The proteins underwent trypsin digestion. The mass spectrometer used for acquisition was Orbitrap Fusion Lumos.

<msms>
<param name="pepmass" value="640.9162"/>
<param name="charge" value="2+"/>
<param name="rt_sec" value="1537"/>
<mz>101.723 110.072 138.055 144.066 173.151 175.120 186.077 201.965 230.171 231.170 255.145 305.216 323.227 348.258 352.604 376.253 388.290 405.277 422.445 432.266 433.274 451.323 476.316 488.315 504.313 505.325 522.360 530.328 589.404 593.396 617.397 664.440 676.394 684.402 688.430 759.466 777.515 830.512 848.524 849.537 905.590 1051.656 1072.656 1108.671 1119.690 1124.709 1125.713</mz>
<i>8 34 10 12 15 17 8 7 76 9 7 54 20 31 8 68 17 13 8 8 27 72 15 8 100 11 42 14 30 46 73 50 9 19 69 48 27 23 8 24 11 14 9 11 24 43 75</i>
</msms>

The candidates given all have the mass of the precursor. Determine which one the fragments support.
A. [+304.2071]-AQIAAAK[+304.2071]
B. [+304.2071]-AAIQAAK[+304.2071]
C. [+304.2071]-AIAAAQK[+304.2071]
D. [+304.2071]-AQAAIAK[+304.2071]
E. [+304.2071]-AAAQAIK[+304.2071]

A, [+304.2071]-AQIAAAK[+304.2071]. How many b and y ions match? 12 for A, 8 for B, 4 for C, 8 for D and 4 for E.

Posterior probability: 0.99
Peaks accounted for: 451.323 = y1, 522.360 = y2, 593.396 = y3, 664.440 = y4, 777.515 = y5, 905.590 = y6, 376.253 = b1, 504.313 = b2, 617.397 = b3, 688.430 = b4, 759.466 = b5, 830.512 = b6, 505.325 = y2-NH3, 348.258 = a1, 476.316 = a2, 589.404 = a3, 305.216 = cleaved tag